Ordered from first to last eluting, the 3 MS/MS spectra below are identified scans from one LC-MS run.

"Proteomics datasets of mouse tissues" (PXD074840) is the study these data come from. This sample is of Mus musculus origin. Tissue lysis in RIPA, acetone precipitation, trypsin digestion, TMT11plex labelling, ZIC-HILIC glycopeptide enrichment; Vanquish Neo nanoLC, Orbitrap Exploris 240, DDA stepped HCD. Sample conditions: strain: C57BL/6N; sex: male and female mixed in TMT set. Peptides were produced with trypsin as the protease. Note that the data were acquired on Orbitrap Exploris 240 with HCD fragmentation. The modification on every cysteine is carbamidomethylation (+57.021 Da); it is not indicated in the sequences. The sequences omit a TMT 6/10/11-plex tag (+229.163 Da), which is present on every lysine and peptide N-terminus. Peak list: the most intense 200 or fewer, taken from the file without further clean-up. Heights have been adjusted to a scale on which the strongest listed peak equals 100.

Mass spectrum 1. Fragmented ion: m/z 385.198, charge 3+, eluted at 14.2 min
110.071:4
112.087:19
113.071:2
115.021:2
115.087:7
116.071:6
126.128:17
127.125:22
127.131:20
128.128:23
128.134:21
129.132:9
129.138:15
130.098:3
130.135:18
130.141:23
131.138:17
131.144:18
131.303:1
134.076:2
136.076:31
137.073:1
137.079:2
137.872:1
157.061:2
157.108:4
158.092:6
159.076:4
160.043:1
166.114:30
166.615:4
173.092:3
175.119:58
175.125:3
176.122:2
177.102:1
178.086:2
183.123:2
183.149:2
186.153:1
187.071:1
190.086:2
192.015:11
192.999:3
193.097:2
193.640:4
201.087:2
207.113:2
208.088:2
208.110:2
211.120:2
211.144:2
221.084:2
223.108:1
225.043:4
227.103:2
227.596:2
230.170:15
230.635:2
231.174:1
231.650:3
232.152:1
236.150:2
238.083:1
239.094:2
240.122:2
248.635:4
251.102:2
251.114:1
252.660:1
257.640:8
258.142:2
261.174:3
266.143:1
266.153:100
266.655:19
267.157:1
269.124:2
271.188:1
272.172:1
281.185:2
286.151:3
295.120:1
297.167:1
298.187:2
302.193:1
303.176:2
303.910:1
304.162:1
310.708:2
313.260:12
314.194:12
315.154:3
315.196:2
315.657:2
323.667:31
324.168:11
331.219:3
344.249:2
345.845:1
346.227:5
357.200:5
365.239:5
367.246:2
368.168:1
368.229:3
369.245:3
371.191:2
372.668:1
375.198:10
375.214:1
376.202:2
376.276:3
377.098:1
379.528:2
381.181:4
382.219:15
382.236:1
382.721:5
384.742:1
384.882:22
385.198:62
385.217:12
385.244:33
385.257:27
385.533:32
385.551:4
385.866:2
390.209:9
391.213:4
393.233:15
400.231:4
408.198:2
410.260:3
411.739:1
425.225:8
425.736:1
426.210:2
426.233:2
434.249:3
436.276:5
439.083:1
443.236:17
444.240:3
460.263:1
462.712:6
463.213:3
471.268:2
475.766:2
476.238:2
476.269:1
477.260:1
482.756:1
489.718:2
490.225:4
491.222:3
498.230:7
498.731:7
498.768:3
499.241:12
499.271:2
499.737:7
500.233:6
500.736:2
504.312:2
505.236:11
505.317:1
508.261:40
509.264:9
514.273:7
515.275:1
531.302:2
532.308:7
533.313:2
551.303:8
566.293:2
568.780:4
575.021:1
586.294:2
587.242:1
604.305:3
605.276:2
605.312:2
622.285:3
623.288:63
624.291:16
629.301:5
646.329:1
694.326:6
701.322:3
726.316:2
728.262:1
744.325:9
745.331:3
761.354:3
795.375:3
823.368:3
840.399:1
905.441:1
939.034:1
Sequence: YDDAERR - 0.99
Peak annotations: 112.087 immonium R-NH3, 126.128 tag reporter, 127.125 tag reporter, 127.131 tag reporter, 128.128 tag reporter, 128.134 tag reporter, 129.132 tag reporter, 129.138 tag reporter, 130.135 tag reporter, 130.141 tag reporter, 131.138 tag reporter, 131.144 tag reporter, 136.076 immonium Y, 137.079 immonium Y+i, 157.108 y1-H2O, 158.092 y1-NH3, 159.076 internal DA-CO, 166.114 y2^2, 166.615 y2^2+i, 173.092 internal AE-CO, 175.119 y1, 176.122 y1+i, 187.071 internal DA, 201.087 internal AE, 230.170 whole tag, 230.635 y3^2, 231.174 whole tag+i, 257.640 y4-NH3^2, 258.142 y4-NH3^2+i, 266.153 y4^2, 266.655 y4^2+i, 267.157 y4^2+2i, 286.151 internal ER, 314.194 y2-NH3, 315.154 y5-NH3^2, 315.196 y2-NH3+i, 315.657 y5-NH3^2+i, 323.667 y5^2, 324.168 y5^2+i, 331.219 y2, 365.239 a1, 372.668 y6-NH3^2, 381.181 y6^2, 385.198 p^3, 393.233 b1, 443.236 y3-NH3, 444.240 y3-NH3+i, 460.263 y3, 508.261 b2, 509.264 b2+i, 514.273 y4-NH3, 515.275 y4-NH3+i, 531.302 y4, 605.276 b3-H2O, 623.288 b3, 624.291 b3+i, 629.301 y5-NH3, 646.329 y5, 694.326 b4, 744.325 y6-NH3, 745.331 y6-NH3+i, 761.354 y6, 795.375 a5, 823.368 b5

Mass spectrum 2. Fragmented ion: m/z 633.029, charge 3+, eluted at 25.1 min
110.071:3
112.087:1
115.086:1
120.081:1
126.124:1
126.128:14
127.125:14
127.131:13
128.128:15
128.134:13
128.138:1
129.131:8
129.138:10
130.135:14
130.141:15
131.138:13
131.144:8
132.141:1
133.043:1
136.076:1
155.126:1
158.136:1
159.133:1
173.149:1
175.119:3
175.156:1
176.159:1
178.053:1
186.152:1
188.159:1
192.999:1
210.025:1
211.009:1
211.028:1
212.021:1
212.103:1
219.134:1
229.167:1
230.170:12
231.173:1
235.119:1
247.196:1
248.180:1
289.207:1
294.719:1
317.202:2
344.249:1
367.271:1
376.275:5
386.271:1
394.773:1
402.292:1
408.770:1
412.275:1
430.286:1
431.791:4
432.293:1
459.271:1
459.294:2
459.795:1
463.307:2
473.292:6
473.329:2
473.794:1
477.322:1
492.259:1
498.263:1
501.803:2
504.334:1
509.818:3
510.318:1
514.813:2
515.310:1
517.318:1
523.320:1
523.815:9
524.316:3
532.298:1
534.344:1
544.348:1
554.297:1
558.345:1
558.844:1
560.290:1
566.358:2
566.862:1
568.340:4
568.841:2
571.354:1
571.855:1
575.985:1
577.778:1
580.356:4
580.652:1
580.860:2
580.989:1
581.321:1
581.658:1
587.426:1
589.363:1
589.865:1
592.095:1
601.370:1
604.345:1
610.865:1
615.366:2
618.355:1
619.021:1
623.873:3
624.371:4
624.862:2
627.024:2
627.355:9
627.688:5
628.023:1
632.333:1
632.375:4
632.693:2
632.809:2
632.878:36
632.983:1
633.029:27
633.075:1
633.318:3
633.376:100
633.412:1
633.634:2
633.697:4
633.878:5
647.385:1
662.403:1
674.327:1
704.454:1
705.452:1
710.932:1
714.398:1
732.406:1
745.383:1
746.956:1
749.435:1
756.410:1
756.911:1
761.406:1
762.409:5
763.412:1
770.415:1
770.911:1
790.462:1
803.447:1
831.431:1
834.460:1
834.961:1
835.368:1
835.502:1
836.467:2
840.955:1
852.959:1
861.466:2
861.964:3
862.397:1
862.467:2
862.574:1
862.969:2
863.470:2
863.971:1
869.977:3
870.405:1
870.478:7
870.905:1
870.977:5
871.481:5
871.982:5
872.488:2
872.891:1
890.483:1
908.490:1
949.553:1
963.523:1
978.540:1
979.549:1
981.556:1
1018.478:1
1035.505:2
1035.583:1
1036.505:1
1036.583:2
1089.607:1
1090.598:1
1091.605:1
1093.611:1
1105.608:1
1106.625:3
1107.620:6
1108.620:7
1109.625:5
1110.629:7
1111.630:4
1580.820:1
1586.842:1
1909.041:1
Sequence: RFNDGTDEKK - 0.90
Peak annotations: 112.087 immonium R-NH3, 120.081 immonium F, 126.124 tag reporter, 126.128 tag reporter, 127.125 tag reporter, 127.131 tag reporter, 128.128 tag reporter, 128.134 tag reporter, 128.138 tag reporter, 129.131 tag reporter, 129.138 tag reporter, 130.135 tag reporter, 130.141 tag reporter, 131.138 tag reporter, 131.144 tag reporter, 132.141 tag reporter+i, 230.170 whole tag, 231.173 whole tag+i, 367.271 y2^2, 376.275 y1, 386.271 b1, 431.791 y3^2, 432.293 y3^2+i, 568.340 y6^2, 568.841 y6^2+i, 627.024 p-H2O^3, 627.355 p-NH3^3, 627.688 p-NH3^3+i, 628.023 p-NH3^3+2i, 633.029 p^3, 647.385 b3, 745.383 b4-NH3, 756.410 y9^2, 756.911 y9^2+i, 761.406 b9^2, 762.409 b4, 763.412 b4+i, 862.574 y3, 1018.478 b7-NH3, 1035.505 b7, 1036.505 b7+i

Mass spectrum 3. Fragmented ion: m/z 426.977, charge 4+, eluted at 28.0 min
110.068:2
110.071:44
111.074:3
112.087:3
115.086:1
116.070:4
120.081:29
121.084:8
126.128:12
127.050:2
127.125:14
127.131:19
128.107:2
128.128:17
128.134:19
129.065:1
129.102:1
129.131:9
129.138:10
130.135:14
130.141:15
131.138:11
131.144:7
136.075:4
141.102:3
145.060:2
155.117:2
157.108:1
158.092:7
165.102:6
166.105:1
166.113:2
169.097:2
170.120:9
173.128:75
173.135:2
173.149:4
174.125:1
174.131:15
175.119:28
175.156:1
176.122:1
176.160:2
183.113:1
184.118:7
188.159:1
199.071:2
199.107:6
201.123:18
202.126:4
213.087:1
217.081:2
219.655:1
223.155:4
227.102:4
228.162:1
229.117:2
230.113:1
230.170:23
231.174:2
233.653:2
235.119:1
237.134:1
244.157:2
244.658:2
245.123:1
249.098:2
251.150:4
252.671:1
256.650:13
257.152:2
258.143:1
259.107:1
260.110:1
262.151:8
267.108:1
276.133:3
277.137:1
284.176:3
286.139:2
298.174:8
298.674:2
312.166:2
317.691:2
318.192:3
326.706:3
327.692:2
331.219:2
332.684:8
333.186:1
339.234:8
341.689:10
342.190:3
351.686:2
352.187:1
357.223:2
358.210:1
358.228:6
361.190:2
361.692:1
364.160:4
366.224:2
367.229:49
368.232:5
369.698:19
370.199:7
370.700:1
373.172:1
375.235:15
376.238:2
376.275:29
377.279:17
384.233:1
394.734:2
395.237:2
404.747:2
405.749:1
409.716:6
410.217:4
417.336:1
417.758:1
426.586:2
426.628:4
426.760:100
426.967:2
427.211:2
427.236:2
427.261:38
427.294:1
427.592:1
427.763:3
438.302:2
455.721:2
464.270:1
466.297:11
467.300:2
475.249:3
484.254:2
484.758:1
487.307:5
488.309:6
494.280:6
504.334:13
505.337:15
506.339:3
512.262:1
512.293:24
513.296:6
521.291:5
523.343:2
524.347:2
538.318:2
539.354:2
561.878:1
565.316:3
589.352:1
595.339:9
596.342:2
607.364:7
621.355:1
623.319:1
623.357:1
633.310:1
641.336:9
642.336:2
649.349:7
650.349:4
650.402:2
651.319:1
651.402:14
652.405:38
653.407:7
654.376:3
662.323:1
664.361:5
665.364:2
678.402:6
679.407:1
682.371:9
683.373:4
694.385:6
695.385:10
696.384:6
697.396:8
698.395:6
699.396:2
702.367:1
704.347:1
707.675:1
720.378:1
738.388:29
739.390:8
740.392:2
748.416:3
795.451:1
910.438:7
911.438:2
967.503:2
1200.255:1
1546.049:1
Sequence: HVESIGDPEHISR - 0.99
Peak annotations: 110.071 immonium H, 111.074 immonium H+i, 112.087 immonium R-NH3, 126.128 tag reporter, 127.125 tag reporter, 127.131 tag reporter, 128.128 tag reporter, 128.134 tag reporter, 129.131 tag reporter, 129.138 tag reporter, 130.135 tag reporter, 130.141 tag reporter, 131.138 tag reporter, 131.144 tag reporter, 157.108 y1-H2O, 158.092 y1-NH3, 173.128 internal SI-CO, 175.119 y1, 176.122 y1+i, 183.113 internal SI-H2O, 184.118 b1^2, 199.071 internal ES-H2O, 199.107 internal PE-CO, 201.123 internal SI, 202.126 internal SI+i, 213.087 internal DP, 217.081 internal ES, 223.155 internal HI-CO, 227.102 internal PE, 229.117 internal VE, 230.170 whole tag, 231.174 whole tag+i, 233.653 b2^2, 245.123 y2-NH3, 249.098 internal EH-H2O, 251.150 internal HI, 256.650 y4^2, 257.152 y4^2+i, 258.143 internal SIG, 262.151 y2, 267.108 internal EH, 286.139 internal IGD, 298.174 b3^2, 298.674 b3^2+i, 312.166 y5-H2O^2, 332.684 b4-H2O^2, 333.186 b4-H2O^2+i, 339.234 a1, 341.689 b4^2, 342.190 b4^2+i, 357.223 y3-H2O, 358.210 y3-NH3, 364.160 internal PEH, 367.229 b1, 368.232 b1+i, 369.698 y6^2, 370.199 y6^2+i, 370.700 y6^2+2i, 373.172 internal SIGD, 375.235 y3, 376.238 y3+i, 438.302 a2, 455.721 y8^2, 466.297 b2, 467.300 b2+i, 475.249 b7-H2O^2, 484.254 b7^2, 484.758 b7^2+i, 494.280 y4-H2O, 512.262 y9^2, 512.293 y4, 513.296 y4+i, 595.339 b3, 596.342 b3+i, 641.336 y5, 642.336 y5+i, 654.376 a4, 664.361 b4-H2O, 665.364 b4-H2O+i, 682.371 b4, 683.373 b4+i, 720.378 y6-H2O, 738.388 y6, 739.390 y6+i, 740.392 y6+2i, 795.451 b5, 910.438 y8, 911.438 y8+i, 967.503 b7